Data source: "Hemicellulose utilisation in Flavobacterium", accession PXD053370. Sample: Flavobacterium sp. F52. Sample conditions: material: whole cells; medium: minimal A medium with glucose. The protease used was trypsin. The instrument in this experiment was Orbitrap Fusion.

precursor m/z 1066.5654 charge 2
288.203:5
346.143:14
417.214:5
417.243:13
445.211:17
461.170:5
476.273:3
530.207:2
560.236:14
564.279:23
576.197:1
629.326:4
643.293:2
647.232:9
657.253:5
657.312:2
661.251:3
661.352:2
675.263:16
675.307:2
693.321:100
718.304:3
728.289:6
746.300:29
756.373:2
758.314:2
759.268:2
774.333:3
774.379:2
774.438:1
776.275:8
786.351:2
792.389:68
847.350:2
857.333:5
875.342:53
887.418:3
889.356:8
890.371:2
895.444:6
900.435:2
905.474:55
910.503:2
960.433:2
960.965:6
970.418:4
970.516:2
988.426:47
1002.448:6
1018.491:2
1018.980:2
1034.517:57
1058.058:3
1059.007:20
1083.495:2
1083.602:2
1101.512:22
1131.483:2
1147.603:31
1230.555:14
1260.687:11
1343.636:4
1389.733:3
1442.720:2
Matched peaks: 476.273 y4, 900.435 b10, 1058.058 precursor-NH3²⁺
Assignment: GTTLGADNGLGVATIMAILESK, 60%